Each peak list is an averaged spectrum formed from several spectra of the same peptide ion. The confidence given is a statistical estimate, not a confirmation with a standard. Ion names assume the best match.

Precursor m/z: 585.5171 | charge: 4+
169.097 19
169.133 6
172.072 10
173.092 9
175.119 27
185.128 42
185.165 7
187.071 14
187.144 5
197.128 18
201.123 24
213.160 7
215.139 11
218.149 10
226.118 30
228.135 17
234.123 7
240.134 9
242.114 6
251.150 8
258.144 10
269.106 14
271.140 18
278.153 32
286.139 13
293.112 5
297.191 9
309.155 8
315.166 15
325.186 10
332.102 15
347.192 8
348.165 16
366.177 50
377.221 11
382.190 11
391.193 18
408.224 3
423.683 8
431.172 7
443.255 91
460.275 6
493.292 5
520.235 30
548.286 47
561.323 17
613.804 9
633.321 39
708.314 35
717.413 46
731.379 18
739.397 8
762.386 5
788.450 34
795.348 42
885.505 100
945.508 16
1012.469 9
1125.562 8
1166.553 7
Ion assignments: 278.15 is y2 | 377.22 is y3 | 548.29 is y5 | 708.31 is y6 | 795.35 is y7 | 366.18 is b3 | 1012.47 is b8 | 1125.56 is b9 | 613.80 is b10 2+ | 348.17 is b3-H2O | 201.12 is a2 | 271.14 is internal-GNV | 332.10 is internal-C[Carbamidomethyl]GN | 431.17 is internal-C[Carbamidomethyl]GNV
Candidate peptides:
- DIHPKYEEITASC[Carbamidomethyl]SC[Carbamidomethyl]GNVMK - strong
Mods: carbamidomethylation on C13 and carbamidomethylation on C15
Molecular formula: C97H155N27O34S3
Theoretical neutral mass: 2338.0392 Da
Cleavages seen: 9 of 19
From protein: Large ribosomal subunit protein bL31 (rpmE, P0A7M9)
Taxon: Escherichia coli
Residues whose order the peaks leave open: D1-H3, P4-E8, A11-C13, G16-N17, M19-K20

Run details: Origin (species): Escherichia coli. Ion dissociation was performed by HCD.